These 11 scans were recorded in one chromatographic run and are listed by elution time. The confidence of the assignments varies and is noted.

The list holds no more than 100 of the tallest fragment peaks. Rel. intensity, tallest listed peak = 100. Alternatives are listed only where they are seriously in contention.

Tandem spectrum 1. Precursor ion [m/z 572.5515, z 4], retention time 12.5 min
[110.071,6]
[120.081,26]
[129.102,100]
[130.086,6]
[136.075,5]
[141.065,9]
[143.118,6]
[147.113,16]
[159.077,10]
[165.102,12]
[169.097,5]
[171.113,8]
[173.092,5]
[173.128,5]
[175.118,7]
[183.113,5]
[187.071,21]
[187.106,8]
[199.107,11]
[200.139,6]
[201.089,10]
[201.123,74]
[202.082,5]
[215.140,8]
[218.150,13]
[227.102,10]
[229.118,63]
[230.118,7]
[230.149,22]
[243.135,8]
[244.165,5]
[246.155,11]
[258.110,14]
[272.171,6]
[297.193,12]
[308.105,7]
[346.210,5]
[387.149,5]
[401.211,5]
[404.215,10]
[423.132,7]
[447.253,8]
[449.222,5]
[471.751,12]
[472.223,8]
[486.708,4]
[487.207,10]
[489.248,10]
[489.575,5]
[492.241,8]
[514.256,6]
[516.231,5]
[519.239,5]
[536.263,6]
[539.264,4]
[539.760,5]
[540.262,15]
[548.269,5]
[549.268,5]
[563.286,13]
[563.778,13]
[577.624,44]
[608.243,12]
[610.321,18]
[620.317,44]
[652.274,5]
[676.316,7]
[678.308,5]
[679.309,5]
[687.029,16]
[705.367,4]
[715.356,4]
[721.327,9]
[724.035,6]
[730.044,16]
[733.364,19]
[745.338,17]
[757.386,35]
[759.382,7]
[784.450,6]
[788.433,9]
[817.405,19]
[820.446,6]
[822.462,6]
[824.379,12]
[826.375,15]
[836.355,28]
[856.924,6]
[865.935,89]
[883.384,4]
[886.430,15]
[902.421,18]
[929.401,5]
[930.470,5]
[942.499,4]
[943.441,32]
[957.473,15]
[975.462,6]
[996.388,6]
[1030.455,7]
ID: VEVTKPPAPEPAKPTPEN[+0.9840]GEAK (0.98)
Error: +1.1 ppm | Order taken from the database: V3-K5, P7-A8, P9-E10, P11-A12, P14-T15, G19-E20
Matched peaks:
147.113: y1
218.150: y2
404.215: y4
519.239: y5
745.338: y7
943.441: y9
472.223: y9(2+)
536.263: y10(2+)
620.317: y12(2+)
733.364: y14(2+)
489.248: y14(3+)
817.405: y16(2+)
865.935: y17(2+)
577.624: y17(3+)
687.029: y20(3+)
730.044: y21(3+)
229.118: b2
822.462: b8
820.446: b16(2+)
942.499: b18(2+)
129.102: y1-H2O
130.086: y1-NH3
200.139: y2-H2O
676.316: y13-NH3(2+)
856.924: y17-H2O(2+)
201.123: a2
159.077: internal-GE-CO
169.097: internal-PA
171.113: internal-PT-CO
173.092: internal-EA-CO
187.071: internal-GE
199.107: internal-PT
201.089: internal-EA
227.102: internal-PE
230.149: internal-TK
258.110: internal-GEA
297.193: internal-PAK
563.286: internal-PAPEPA

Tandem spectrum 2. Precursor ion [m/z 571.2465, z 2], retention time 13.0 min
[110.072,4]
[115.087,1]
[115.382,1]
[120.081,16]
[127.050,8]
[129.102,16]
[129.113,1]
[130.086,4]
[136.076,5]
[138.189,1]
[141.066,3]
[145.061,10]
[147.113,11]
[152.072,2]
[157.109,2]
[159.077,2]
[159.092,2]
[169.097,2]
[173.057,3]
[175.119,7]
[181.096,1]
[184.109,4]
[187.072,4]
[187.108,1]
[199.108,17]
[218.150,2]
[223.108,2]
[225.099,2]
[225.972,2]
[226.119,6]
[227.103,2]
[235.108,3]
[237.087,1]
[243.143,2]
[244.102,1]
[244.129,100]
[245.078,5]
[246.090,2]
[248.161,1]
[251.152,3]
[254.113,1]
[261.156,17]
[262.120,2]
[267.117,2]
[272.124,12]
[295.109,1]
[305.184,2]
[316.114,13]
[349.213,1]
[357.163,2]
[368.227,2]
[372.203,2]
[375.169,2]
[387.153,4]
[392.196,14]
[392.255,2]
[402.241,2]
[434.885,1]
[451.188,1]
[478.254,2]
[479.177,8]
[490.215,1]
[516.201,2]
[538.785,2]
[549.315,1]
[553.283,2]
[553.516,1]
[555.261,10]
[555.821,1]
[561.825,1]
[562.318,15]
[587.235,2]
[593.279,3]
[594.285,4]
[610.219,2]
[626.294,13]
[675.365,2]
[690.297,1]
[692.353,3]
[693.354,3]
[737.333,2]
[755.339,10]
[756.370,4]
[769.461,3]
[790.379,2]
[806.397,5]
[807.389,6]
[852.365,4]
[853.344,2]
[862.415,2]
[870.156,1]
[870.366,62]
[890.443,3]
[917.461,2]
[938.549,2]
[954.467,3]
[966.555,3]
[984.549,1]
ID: [+57.0215]-DVDEAYMNK (0.75); D[+57.0215]VDEAYMNK (0.10)
The site of the modification is ambiguous.
Matched peaks, taking the likeliest candidate:
147.113: y1
261.156: y2
392.196: y3
555.261: y4
626.294: y5
755.339: y6
870.366: y7
173.057: b1
272.124: b2
387.153: b3
587.235: b5
129.102: y1-H2O
130.086: y1-NH3
243.143: y2-H2O
375.169: y3-NH3
737.333: y6-H2O
852.365: y7-H2O
853.344: y7-NH3
254.113: b2-H2O
145.061: a1
244.129: a2
235.108: internal-AY
245.078: internal-DE
246.090: internal-MN
267.117: internal-YM-CO
295.109: internal-YM
316.114: internal-DEA
479.177: internal-DEAY
136.076: immonium Y

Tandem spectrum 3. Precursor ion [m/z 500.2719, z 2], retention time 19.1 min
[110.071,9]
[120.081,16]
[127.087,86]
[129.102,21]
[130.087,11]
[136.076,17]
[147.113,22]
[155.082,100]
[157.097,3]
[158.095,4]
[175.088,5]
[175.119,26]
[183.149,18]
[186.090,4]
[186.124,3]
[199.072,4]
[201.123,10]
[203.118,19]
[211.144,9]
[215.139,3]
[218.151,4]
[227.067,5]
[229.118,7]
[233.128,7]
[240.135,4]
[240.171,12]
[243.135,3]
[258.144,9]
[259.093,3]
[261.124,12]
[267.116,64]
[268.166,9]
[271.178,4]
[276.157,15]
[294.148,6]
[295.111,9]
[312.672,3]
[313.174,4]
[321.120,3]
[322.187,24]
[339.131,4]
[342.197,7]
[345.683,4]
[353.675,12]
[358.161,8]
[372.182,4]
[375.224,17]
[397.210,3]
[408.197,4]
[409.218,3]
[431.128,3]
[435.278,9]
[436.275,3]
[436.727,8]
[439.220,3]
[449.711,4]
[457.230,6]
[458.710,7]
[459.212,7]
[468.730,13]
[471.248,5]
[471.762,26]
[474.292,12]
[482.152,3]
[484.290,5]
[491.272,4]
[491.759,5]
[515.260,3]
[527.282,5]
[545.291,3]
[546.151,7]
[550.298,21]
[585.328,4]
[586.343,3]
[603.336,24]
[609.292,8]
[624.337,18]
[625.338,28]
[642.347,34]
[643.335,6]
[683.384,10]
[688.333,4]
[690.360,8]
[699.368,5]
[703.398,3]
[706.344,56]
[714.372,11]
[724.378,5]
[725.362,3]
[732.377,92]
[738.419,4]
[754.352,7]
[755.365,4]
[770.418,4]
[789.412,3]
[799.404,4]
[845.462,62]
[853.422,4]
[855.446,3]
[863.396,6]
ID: GPIEEVVEK (0.99)
Error: +0.8 ppm | Specificity: one end was not made by the enzyme | Order taken from the database: none
Matched peaks:
147.113: y1
276.157: y2
375.224: y3
474.292: y4
603.336: y5
732.377: y6
845.462: y7
471.762: y8(2+)
155.082: b2
268.166: b3
397.210: b4
853.422: b8
129.102: y1-H2O
130.087: y1-NH3
258.144: y2-H2O
585.328: y5-H2O
714.372: y6-H2O
127.087: a2
240.171: a3
491.759: prec-NH3(2+)
183.149: internal-PI-CO
201.123: internal-EV-CO
211.144: internal-PI
215.139: internal-IE-CO
229.118: internal-EV
243.135: internal-IE
259.093: internal-EE
358.161: internal-EEV
457.230: internal-EEVV
471.248: internal-IEEV

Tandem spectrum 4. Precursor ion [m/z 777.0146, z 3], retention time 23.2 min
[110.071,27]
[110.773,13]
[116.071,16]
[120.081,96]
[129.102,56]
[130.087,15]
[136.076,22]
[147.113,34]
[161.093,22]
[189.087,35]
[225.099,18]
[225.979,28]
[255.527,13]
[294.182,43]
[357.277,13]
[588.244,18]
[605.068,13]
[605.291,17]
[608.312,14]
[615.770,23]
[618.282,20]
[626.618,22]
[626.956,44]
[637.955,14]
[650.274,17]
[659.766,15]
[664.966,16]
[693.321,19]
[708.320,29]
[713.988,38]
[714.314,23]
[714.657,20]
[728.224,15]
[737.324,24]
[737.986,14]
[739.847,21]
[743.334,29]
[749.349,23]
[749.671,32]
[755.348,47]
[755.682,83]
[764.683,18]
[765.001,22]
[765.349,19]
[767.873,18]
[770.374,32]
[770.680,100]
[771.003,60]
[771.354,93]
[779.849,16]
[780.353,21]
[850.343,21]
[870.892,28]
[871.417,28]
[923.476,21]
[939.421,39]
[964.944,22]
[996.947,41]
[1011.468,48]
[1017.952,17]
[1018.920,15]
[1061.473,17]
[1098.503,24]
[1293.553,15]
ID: TSFN[+0.9840]HFDKDHSGALM[+15.9949]AEEFK at M+1 (0.90)
Order taken from the database: T1-S2, F6-D7, K8-D9, G12-L14, M15-E18
Matched peaks:
147.113: y1
294.182: y2
1011.468: y9
1098.503: y10
618.282: y11(2+)
739.847: y13(2+)
870.892: y15(2+)
939.421: y16(2+)
996.947: y17(2+)
664.966: y17(3+)
713.988: y18(3+)
189.087: b2
588.244: b5
850.343: b7
615.770: b10(2+)
779.849: b14(2+)
129.102: y1-H2O
130.087: y1-NH3
605.291: y5-H2O
964.944: y17-CH4SO(2+)
1061.473: y18-H2O(2+)
650.274: b11-H2O(2+)
714.314: b13-H2O(2+)
161.093: a2
755.348: prec-CH4SO(3+)
770.680: prec-H2O(3+)
771.003: prec-NH3(3+)
225.099: internal-HS
110.071: immonium H
120.081: immonium F
755.682: prec-CH4SO(3+) 13C
780.353: b14(2+) 13C

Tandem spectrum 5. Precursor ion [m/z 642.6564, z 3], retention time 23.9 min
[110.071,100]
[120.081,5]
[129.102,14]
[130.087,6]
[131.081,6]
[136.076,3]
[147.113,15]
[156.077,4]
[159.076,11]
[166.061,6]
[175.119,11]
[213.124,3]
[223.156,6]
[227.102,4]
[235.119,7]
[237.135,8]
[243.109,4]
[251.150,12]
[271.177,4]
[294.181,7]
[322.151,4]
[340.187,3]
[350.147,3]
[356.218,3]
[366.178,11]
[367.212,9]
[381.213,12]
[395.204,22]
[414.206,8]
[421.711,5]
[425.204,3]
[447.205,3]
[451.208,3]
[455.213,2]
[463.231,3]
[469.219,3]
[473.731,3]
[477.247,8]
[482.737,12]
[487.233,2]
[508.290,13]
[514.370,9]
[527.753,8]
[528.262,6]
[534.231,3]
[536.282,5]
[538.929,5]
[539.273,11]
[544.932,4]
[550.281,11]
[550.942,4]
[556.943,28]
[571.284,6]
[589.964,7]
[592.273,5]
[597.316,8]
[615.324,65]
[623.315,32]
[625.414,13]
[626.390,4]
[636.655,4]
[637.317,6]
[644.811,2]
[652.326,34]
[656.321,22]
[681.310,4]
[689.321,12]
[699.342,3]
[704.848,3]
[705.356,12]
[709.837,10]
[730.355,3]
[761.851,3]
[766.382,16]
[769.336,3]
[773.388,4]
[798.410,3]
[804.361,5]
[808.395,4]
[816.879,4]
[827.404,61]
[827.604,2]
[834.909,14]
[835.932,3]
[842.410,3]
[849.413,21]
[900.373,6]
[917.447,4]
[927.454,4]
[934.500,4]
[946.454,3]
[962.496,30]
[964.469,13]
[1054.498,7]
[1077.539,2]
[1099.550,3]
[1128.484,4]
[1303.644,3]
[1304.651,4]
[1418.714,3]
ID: SAVHIDPEIHPDPHSFK (0.99)
Error: +2.2 ppm | Specificity: one end was not made by the enzyme | Order taken from the database: S1-A2, P7-E8
Matched peaks:
147.113: y1
294.181: y2
381.213: y3
615.324: y5
730.355: y6
827.404: y7
414.206: y7(2+)
964.469: y8
482.737: y8(2+)
1077.539: y9
539.273: y9(2+)
1303.644: y11
652.326: y11(2+)
709.837: y12(2+)
766.382: y13(2+)
834.909: y14(2+)
556.943: y14(3+)
589.964: y15(3+)
159.076: b2
395.204: b4
508.290: b5
623.315: b6
849.413: b8
425.204: b8(2+)
962.496: b9
1099.550: b10
550.281: b10(2+)
656.321: b12(2+)
704.848: b13(2+)
129.102: y1-H2O
130.087: y1-NH3
597.316: y5-H2O
946.454: y8-H2O
473.731: y8-H2O(2+)
131.081: a2
367.212: a4
934.500: a9
636.655: prec-H2O(3+)
223.156: internal-HI-CO
227.102: internal-PE
235.119: internal-HP
237.135: internal-VH
251.150: internal-HI
322.151: internal-PHS
340.187: internal-PEI
350.147: internal-HPD
366.178: internal-HID
455.213: internal-IDPE
463.231: internal-HIDP
469.219: internal-PHSF
477.247: internal-PEIH
534.231: internal-PDPHS
689.321: internal-PEIHPD
110.071: immonium H
120.081: immonium F
1304.651: y11 13C

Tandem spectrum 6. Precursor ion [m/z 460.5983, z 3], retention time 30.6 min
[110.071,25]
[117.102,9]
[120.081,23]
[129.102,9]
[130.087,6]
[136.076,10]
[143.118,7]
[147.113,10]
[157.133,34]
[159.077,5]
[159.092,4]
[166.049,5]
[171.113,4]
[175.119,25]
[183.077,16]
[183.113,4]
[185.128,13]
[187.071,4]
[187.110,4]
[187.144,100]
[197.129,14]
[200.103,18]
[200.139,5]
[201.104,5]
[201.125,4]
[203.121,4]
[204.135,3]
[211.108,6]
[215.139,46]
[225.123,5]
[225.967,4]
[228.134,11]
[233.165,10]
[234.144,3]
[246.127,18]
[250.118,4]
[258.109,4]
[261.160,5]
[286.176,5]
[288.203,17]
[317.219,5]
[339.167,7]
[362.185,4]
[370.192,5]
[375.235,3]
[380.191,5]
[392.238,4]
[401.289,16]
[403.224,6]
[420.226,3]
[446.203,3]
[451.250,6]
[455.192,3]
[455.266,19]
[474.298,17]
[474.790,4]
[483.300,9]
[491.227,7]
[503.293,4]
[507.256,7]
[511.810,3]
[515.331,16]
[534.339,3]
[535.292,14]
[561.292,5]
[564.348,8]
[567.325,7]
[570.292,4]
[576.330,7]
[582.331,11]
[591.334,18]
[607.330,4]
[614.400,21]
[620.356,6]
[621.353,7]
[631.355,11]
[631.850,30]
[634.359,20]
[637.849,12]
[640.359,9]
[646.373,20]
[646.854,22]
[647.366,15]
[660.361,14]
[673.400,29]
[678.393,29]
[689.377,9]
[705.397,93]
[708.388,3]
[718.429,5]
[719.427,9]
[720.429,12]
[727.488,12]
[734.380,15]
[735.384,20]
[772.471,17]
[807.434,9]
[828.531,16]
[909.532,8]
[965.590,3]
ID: VQEIHVGLQSLR at M+1 (0.99)
Order taken from the database: G7-L8
Matched peaks:
175.119: y1
288.203: y2
375.235: y3
503.293: y4
673.400: y6
772.471: y7
909.532: y8
455.266: y8(2+)
511.810: y9(2+)
576.330: y10(2+)
640.359: y11(2+)
228.134: b2
567.325: y10-H2O(2+)
631.355: y11-H2O(2+)
631.850: y11-NH3(2+)
211.108: b2-NH3
339.167: b3-H2O
200.139: a2
362.185: internal-EIH-H2O
380.191: internal-EIH
110.071: immonium H

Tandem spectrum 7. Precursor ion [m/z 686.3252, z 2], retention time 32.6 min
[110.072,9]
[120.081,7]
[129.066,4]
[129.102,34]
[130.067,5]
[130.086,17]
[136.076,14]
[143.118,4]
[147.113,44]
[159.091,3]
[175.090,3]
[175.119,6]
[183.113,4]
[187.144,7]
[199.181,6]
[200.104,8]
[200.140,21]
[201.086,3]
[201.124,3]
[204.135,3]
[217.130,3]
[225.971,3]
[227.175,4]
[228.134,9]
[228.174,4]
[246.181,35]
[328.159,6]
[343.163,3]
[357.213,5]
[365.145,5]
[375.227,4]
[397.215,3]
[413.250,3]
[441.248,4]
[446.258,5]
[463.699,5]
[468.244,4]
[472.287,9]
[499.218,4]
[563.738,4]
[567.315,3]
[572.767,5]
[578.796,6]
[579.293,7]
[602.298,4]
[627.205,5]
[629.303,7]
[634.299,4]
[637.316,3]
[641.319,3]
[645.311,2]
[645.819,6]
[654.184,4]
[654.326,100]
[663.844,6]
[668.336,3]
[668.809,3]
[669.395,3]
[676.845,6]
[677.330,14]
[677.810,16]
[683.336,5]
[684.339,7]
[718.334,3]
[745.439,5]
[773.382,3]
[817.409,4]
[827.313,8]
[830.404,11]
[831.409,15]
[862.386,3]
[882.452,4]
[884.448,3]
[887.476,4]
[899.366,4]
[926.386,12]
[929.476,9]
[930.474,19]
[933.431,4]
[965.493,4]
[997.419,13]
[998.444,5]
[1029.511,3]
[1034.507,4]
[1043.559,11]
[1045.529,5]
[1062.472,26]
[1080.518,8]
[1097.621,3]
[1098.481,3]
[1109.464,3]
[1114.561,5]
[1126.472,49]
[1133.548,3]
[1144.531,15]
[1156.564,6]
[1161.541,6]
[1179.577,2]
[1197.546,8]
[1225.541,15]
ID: NLDM[+15.9949]DSIVAEVK + a sodium ion in place of a proton (+21.982 Da) (site open) (0.90)
Matched peaks:
147.113: y1
246.181: y2
375.227: y3
446.258: y4
745.439: y7
882.452: y8
1144.531: y10
572.767: y10(2+)
629.303: y11(2+)
228.134: b2
343.163: b3
627.205: b5
827.313: b7
926.386: b8
997.419: b9
1126.472: b10
1225.541: b11
129.102: y1-H2O
130.086: y1-NH3
357.213: y3-H2O
965.493: y9-CH4SO
1080.518: y10-CH4SO
862.386: b8-CH4SO
933.431: b9-CH4SO
1062.472: b10-CH4SO
1109.464: b10-NH3
1161.541: b11-CH4SO
200.140: a2
1098.481: a10
1197.546: a11
654.326: prec-CH4SO(2+)
677.330: prec-H2O(2+)
677.810: prec-NH3(2+)

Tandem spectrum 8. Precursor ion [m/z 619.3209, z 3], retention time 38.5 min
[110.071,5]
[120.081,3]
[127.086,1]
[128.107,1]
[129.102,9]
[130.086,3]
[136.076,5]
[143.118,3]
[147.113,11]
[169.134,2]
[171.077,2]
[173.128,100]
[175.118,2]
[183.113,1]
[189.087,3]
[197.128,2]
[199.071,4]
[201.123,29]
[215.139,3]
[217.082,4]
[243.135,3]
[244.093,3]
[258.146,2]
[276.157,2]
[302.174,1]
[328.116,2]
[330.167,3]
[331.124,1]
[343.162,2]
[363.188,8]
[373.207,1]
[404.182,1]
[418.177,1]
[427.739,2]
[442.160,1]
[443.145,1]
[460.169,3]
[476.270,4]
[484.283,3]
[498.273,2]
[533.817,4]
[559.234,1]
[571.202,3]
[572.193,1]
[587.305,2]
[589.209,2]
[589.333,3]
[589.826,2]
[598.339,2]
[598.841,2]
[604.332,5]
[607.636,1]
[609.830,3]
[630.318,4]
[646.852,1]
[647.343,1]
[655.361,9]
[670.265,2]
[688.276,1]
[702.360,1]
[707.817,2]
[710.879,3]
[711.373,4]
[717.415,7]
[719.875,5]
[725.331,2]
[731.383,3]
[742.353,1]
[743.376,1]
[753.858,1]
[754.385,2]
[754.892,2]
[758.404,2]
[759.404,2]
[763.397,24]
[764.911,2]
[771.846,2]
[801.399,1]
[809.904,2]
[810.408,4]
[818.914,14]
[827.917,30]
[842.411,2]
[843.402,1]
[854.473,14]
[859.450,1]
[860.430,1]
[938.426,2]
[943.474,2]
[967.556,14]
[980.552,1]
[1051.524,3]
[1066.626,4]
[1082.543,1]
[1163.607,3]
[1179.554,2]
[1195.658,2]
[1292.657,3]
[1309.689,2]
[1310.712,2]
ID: SLESENEVLHLQISEK at M+1 (0.99)
Order taken from the database: S1-L2
Matched peaks:
147.113: y1
276.157: y2
363.188: y3
476.270: y4
604.332: y5
717.415: y6
854.473: y7
427.739: y7(2+)
967.556: y8
484.283: y8(2+)
1066.626: y9
533.817: y9(2+)
1195.658: y10
598.339: y10(2+)
655.361: y11(2+)
719.875: y12(2+)
763.397: y13(2+)
827.917: y14(2+)
201.123: b2
330.167: b3
129.102: y1-H2O
130.086: y1-NH3
258.146: y2-H2O
587.305: y5-NH3
589.333: y10-H2O(2+)
589.826: y10-NH3(2+)
646.852: y11-NH3(2+)
710.879: y12-H2O(2+)
711.373: y12-NH3(2+)
754.385: y13-H2O(2+)
754.892: y13-NH3(2+)
818.914: y14-H2O(2+)
183.113: b2-H2O
173.128: a2
302.174: a3
189.087: internal-ES-CO
199.071: internal-ES-H2O
215.139: internal-LE-CO
217.082: internal-ES
243.135: internal-LE
244.093: internal-EN
331.124: internal-SEN
343.162: internal-NEV
460.169: internal-ESEN
110.071: immonium H
598.841: y10(2+) 13C

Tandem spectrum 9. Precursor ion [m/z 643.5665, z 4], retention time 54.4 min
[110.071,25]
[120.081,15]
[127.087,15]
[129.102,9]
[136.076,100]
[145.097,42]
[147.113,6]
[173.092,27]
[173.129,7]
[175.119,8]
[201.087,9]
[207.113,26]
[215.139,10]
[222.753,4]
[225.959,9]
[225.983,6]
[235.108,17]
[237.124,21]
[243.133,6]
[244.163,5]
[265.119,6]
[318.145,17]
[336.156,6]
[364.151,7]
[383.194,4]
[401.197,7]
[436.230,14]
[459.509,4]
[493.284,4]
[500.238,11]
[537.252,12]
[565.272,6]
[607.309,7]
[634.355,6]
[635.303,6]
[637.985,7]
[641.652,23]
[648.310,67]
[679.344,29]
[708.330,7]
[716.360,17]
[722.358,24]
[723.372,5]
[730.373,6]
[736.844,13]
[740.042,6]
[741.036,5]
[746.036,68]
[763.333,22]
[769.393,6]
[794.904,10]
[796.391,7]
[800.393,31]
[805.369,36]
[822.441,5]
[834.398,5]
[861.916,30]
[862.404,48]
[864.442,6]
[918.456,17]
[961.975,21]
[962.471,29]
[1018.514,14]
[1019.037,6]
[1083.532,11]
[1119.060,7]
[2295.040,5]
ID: ATYAELSILH[+57.0215]SDTLHVDPDNFR (0.60); ATYAELSILHSD[+57.0215]TLHVDPDNFR (0.10)
The site of the modification is ambiguous.
Matched peaks, taking the likeliest candidate:
175.119: y1
436.230: y3
648.310: y5
763.333: y6
862.404: y7
500.238: y8(2+)
607.309: y10(2+)
708.330: y12(2+)
805.369: y13(2+)
537.252: y13(3+)
861.916: y14(2+)
918.456: y15(2+)
961.975: y16(2+)
641.652: y16(3+)
1018.514: y17(2+)
679.344: y17(3+)
722.358: y18(3+)
746.036: y19(3+)
800.393: y20(3+)
173.092: b2
336.156: b3
962.471: b17(2+)
318.145: b3-H2O
145.097: a2
201.087: internal-AE
207.113: internal-YA-CO
215.139: internal-TL
235.108: internal-YA
237.124: internal-TY-CO
243.133: internal-EL
265.119: internal-TY
364.151: internal-YAE
110.071: immonium H
120.081: immonium F
136.076: immonium Y

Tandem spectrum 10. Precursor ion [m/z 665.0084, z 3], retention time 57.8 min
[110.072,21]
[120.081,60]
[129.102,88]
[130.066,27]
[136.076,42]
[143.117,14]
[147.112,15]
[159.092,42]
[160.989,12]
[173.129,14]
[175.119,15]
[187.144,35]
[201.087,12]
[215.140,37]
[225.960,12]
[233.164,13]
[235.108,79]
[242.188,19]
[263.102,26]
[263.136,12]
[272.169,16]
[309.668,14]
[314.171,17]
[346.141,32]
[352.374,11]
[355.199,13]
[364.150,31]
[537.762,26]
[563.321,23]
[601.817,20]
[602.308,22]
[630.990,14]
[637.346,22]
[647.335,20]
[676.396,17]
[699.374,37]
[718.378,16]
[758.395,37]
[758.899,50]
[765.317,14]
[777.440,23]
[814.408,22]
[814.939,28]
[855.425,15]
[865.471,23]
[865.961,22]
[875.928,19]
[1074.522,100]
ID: DFTLAELKPYDGLQEPR at M+1 (0.99)
Protein match: Membrane-associated progesterone receptor component 1 (pgrmc1, A0A2U9B874) | Order taken from the database: D1-F2, A5-L7, P9-Y10, G12-E15
Matched peaks:
175.119: y1
272.169: y2
699.374: y6
814.408: y7
1074.522: y9
537.762: y9(2+)
601.817: y10(2+)
758.395: y13(2+)
814.939: y14(2+)
865.471: y15(2+)
263.102: b2
364.150: b3
346.141: b3-H2O
235.108: a2
187.144: internal-TL-CO
201.087: internal-AE
215.140: internal-TL
242.188: internal-LK
314.171: internal-LAE
120.081: immonium F
136.076: immonium Y
758.899: y13(2+) 13C

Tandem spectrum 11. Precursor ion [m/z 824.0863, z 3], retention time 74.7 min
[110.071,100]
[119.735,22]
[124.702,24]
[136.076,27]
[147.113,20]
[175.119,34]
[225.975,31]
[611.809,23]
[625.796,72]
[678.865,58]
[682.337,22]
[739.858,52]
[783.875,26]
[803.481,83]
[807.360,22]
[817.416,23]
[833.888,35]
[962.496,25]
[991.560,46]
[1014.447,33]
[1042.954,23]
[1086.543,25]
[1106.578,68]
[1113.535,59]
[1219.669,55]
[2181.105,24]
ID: WC[+57.0215]VRPEWVHLDSTPFASLLR at M+1 (0.90)
Order taken from the database: W1-W7, S12-T13, P14-L19
Matched peaks:
175.119: y1
803.481: y7
991.560: y9
1106.578: y10
1219.669: y11
678.865: y12(2+)
1014.447: b7
1113.535: b8
625.796: b9(2+)
682.337: b10(2+)
739.858: b11(2+)
833.888: b13(2+)
110.071: immonium H

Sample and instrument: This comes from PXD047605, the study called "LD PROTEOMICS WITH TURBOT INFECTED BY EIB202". Biological source: Scophthalmus maximus. Conditions of this sample: material: liver lipid droplets; time: 48 hours post-injection; treatment: PBS injection (control). Digest: trypsin. Mass spectrometer: Q Exactive HF. Fragmentation method: HCD.